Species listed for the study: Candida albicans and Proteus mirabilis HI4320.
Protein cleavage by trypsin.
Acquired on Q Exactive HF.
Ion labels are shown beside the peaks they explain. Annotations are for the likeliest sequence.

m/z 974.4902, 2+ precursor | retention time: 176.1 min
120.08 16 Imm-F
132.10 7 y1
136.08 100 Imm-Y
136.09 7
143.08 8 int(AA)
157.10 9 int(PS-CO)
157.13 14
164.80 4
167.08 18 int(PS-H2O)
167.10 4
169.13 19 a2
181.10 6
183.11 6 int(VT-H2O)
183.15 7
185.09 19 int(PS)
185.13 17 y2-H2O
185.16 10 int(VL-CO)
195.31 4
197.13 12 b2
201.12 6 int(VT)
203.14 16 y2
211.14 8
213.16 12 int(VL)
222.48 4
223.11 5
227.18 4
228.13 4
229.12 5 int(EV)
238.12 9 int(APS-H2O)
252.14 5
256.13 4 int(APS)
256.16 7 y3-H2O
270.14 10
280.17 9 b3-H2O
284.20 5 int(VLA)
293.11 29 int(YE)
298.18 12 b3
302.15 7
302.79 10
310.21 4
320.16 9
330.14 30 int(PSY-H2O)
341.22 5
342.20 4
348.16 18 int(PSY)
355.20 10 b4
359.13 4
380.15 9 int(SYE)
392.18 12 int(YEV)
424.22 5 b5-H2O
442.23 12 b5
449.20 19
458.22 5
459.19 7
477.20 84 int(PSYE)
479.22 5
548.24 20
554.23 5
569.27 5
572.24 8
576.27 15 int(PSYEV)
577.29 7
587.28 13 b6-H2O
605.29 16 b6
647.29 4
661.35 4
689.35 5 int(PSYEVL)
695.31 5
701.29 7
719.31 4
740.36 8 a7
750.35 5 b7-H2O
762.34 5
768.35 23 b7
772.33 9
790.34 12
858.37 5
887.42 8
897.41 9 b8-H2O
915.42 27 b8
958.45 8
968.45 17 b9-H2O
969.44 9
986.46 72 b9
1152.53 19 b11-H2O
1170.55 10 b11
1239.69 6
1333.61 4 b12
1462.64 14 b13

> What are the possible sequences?
#1 PVTGSYYFAPSYEVLAAL: almost certain, 99%

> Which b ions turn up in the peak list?
b2, b3, b4, b5, b6, b7, b8, b9, b11, b12 and b13.

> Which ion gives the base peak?
The peak at m/z 136.08 is the ion Imm-Y, which here means the immonium ion of tyrosine.

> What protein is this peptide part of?
Peroxidase (PMI1836, B4EZS4, Proteus mirabilis), residues 281 to 298.